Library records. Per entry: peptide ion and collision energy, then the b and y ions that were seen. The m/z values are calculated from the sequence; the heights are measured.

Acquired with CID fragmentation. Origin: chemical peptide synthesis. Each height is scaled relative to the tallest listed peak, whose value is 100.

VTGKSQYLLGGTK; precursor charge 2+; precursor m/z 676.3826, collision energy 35
{"mz": 248.160, "int": 1} <y2>
{"mz": 305.182, "int": 4} <y3>
{"mz": 362.203, "int": 21} <y4>
{"mz": 386.240, "int": 9} <b4>
{"mz": 473.272, "int": 6} <b5>
{"mz": 475.287, "int": 19} <y5>
{"mz": 483.766, "int": 2} <y9 2+>
{"mz": 547.814, "int": 16} <y10 2+>
{"mz": 576.325, "int": 83} <y11 2+>
{"mz": 588.372, "int": 15} <y6>
{"mz": 601.330, "int": 7} <b6>
{"mz": 603.330, "int": 2} <b12 2+>
{"mz": 626.848, "int": 59} <y12 2+>
{"mz": 751.435, "int": 20} <y7>
{"mz": 764.394, "int": 6} <b7>
{"mz": 877.478, "int": 9} <b8>
{"mz": 879.493, "int": 21} <y8>
{"mz": 966.525, "int": 100} <y9>
{"mz": 990.562, "int": 12} <b9>
{"mz": 1047.583, "int": 4} <b10>
{"mz": 1094.620, "int": 2} <y10>
{"mz": 1104.605, "int": 2} <b11>
{"mz": 1151.642, "int": 20} <y11>
{"mz": 1205.652, "int": 5} <b12>

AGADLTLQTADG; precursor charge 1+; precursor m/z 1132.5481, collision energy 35
{"mz": 428.214, "int": 2} <b5>
{"mz": 491.210, "int": 5} <y5>
{"mz": 529.262, "int": 10} <b6>
{"mz": 604.294, "int": 9} <y6>
{"mz": 642.346, "int": 28} <b7>
{"mz": 705.341, "int": 10} <y7>
{"mz": 770.404, "int": 45} <b8>
{"mz": 818.425, "int": 6} <y8>
{"mz": 871.452, "int": 37} <b9>
{"mz": 933.452, "int": 2} <y9>
{"mz": 942.489, "int": 67} <b10>
{"mz": 1004.490, "int": 2} <y10>
{"mz": 1057.516, "int": 100} <b11>
{"mz": 1061.511, "int": 8} <y11>

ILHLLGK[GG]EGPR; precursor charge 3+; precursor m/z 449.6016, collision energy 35
{"mz": 175.119, "int": 5} <y1>
{"mz": 182.621, "int": 2} <b3 2+>
{"mz": 227.175, "int": 9} <b2>
{"mz": 229.622, "int": 4} <y4 2+>
{"mz": 239.163, "int": 2} <b4 2+>
{"mz": 272.172, "int": 7} <y2>
{"mz": 295.705, "int": 4} <b5 2+>
{"mz": 324.216, "int": 1} <b6 2+>
{"mz": 329.193, "int": 40} <y3>
{"mz": 350.690, "int": 12} <y5 2+>
{"mz": 364.234, "int": 27} <b3>
{"mz": 379.201, "int": 29} <y6 2+>
{"mz": 435.743, "int": 15} <y7 2+>
{"mz": 458.236, "int": 31} <y4>
{"mz": 477.318, "int": 9} <b4>
{"mz": 492.285, "int": 15} <y8 2+>
{"mz": 509.806, "int": 23} <b8 2+>
{"mz": 538.317, "int": 5} <b9 2+>
{"mz": 560.815, "int": 100} <y9 2+>
{"mz": 586.843, "int": 3} <b10 2+>
{"mz": 590.402, "int": 17} <b5>
{"mz": 617.357, "int": 51} <y10 2+>
{"mz": 647.424, "int": 8} <b6>
{"mz": 700.374, "int": 2} <y5>
{"mz": 757.395, "int": 5} <y6>
{"mz": 870.479, "int": 2} <y7>

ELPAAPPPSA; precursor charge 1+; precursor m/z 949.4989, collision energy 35
{"mz": 274.140, "int": 2} <y3>
{"mz": 371.193, "int": 13} <y4>
{"mz": 468.245, "int": 100} <y5>
{"mz": 539.282, "int": 4} <y6>
{"mz": 579.314, "int": 2} <b6>
{"mz": 707.372, "int": 18} <y8>
{"mz": 860.451, "int": 3} <b9>